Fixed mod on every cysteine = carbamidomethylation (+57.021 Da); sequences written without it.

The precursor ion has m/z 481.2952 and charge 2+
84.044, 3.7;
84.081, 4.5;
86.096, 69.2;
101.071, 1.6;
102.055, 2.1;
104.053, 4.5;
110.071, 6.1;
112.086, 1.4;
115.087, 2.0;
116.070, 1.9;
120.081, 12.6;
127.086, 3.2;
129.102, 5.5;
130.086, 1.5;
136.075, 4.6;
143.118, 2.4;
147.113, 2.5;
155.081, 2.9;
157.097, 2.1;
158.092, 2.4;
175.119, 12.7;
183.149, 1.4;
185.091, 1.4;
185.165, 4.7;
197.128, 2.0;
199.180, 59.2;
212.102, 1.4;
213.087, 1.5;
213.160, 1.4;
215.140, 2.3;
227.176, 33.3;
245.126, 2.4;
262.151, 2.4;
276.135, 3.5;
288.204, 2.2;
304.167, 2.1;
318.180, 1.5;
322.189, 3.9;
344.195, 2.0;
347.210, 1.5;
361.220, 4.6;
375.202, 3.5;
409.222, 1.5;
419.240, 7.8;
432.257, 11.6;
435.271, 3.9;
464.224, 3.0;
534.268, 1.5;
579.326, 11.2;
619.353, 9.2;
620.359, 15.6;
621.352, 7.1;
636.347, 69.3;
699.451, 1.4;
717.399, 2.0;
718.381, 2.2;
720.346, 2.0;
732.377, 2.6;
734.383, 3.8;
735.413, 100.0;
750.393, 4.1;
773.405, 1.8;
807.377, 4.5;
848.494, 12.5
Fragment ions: 175.119 (y1), 262.151 (y2), 361.220 (y3), 432.257 (y4), 579.326 (y5), 636.347 (y6), 735.413 (y7), 848.494 (y8), 227.176 (b2), 158.092 (y1-NH3), 245.126 (y2-NH3), 344.195 (y3-NH3), 717.399 (y7-H2O), 199.180 (a2), 129.102 (int(VG-CO)), 157.097 (int(VG)), 185.165 (int(LV-CO)), 213.160 (int(LV)), 276.135 (int(GFA)), 304.167 (int(VGF)), 318.180 (int(FAV)), 375.202 (int(VGFA)), 86.096 (Imm-L/I), 112.086 (Imm-R-NH3), 120.081 (Imm-F)
Rank 1: LLVGFAVSR [99%]
Mods: none
Calculated mass: 960.5757 Da
Precursor mass error: +0.2 ppm
Matched intensity: 76%
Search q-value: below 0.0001
Measured neutral mass: 960.576 Da
Residues the ladder does not order: none

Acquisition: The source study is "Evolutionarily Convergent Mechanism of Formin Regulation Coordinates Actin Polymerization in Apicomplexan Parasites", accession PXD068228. Taxonomy: Toxoplasma gondii ME49. Sample conditions: strain: ME49; extract: in-gel tryptic digest. Cleaved with trypsin. Instrument used: Orbitrap Eclipse.